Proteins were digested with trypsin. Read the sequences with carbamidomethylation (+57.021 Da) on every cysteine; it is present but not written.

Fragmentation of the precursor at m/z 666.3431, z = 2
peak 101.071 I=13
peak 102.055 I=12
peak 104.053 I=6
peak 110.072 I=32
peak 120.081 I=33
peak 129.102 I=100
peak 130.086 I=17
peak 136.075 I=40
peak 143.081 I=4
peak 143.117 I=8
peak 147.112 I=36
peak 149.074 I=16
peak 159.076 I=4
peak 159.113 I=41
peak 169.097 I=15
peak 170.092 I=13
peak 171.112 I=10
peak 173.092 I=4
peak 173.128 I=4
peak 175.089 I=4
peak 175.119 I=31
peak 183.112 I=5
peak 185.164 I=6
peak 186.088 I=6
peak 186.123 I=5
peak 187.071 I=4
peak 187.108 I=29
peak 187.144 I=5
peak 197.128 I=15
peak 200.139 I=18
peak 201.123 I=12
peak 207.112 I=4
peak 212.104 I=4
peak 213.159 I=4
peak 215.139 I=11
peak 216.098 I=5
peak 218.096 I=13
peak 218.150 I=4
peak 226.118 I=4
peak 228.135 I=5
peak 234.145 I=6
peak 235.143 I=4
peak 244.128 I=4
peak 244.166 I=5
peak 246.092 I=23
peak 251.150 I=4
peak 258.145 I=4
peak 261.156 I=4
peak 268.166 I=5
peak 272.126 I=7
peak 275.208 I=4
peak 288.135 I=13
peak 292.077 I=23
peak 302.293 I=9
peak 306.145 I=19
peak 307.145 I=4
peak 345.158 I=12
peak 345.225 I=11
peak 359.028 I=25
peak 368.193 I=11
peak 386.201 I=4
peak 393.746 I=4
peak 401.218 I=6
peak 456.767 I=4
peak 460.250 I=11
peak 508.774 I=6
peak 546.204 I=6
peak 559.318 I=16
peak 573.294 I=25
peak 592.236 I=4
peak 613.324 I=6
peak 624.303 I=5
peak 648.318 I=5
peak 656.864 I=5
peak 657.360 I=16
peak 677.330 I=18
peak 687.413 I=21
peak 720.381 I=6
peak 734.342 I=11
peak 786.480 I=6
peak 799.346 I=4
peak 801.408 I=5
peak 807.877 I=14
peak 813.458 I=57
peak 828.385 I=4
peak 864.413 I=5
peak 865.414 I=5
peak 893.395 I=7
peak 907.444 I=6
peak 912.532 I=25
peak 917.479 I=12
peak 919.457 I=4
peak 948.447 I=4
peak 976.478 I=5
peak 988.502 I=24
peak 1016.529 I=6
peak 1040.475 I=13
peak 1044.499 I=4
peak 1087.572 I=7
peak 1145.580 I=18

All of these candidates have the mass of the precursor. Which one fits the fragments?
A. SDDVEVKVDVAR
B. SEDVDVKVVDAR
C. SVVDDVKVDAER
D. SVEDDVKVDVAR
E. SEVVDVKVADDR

D, peptide SVEDDVKVDVAR.

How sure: 99%
Fragment ions: 175.119 = y1 | 345.225 = y3 | 460.250 = y4 | 559.318 = y5 | 687.413 = y6 | 786.480 = y7 | 393.746 = y7^2 | 1016.529 = y9 | 508.774 = y9^2 | 1145.580 = y10 | 573.294 = y10^2 | 187.108 = b2 | 546.204 = b5 | 169.097 = b2-H2O | 159.113 = a2 | 102.055 = immonium E